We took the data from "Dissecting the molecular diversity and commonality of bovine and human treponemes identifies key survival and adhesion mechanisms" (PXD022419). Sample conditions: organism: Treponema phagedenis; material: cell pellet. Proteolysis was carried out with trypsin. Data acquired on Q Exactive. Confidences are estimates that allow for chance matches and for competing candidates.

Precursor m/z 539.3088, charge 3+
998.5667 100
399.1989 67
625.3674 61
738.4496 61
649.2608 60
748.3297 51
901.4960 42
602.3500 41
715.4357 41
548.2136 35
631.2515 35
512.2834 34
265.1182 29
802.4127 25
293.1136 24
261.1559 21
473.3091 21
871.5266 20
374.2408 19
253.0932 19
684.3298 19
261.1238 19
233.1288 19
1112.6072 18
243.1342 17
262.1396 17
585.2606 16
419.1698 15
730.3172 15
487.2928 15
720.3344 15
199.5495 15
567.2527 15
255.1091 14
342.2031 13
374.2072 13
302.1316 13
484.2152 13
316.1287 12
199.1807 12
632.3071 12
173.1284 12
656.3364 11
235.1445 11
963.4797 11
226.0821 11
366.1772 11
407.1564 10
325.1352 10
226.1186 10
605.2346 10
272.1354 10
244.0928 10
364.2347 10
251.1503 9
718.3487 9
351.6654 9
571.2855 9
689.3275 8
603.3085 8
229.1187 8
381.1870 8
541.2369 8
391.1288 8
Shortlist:
1. IKTEC[Carbamidomethyl]IGVIEVLNK (0.99)
Mods: carbamidomethylation on C5 | Chemical formula: C71H126N18O22S | Precursor error: +1.9 ppm | Share of listed intensity explained: 15% | Bond coverage: 8 of 13
Ion assignments: y2 +NK 261.16; y3 +L 374.24; y4 +V 473.31; y5 +E 602.35; y6 +I 715.44; y8 +GV 871.53; b5 632.31; b7 +IG 802.41
Likely co-fragmented peptide: DRM[Oxidation]ETVYENPYILIHDK [z=4] - y2 262.14; b2 272.14; y3 399.20; b3 419.17; y4 512.28; b4 548.21; y5 625.37; b5 649.26; y6 738.45; b6 748.33; y8 998.57; y9 1112.61